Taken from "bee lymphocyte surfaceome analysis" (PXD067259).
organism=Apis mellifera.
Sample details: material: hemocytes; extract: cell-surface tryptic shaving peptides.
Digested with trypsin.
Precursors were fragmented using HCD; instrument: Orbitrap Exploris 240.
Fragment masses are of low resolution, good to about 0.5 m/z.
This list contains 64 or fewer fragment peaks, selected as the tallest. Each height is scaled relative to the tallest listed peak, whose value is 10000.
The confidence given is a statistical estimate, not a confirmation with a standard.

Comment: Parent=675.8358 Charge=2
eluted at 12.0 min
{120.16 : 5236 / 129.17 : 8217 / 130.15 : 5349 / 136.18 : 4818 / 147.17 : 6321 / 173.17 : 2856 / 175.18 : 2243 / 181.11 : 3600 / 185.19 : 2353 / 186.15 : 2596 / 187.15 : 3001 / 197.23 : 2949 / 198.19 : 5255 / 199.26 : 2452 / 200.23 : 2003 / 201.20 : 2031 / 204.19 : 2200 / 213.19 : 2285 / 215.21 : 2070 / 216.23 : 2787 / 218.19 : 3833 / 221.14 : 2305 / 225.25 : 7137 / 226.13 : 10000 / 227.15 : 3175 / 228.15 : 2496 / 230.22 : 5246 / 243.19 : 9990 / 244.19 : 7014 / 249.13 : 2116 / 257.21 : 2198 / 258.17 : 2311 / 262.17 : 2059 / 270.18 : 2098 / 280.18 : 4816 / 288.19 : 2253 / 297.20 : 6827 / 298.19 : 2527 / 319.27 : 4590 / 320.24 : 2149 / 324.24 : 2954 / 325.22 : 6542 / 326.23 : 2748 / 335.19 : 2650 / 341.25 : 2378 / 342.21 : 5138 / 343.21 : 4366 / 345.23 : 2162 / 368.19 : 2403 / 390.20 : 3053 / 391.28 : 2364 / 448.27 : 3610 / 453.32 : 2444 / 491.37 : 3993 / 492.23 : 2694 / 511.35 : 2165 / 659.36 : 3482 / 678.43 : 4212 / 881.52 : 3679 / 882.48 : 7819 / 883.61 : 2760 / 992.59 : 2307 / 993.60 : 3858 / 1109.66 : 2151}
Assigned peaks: F immonium = 120.16; y1-18 = 129.17; y1 = 147.17; y2-17 = 201.20; a2 = 215.21; y2 = 218.19; b2-18 = 225.25; b2-17 = 226.13; b2 = 243.19; y3 = 319.27; b3-18 = 324.24; b3-17 = 325.22; b3 = 342.21; y4 = 390.20; b4-17 = 453.32; y5 = 491.37; y9 = 881.52
Top candidate: QNVQGFGETATAK (firm)
Mods: none | Precursor error: -0.4 ppm | Bond coverage: 8 of 12 | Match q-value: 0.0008 | Protein: Immediate early response 3-interacting protein 1 (724829, A0A7M7FYQ2) | Protein positions: 37-49 | Protein's organism: Apis mellifera | Precursor neutral mass: 1349.657 Da | Order not fixed by the main ion series: Q1-N2, G5-E8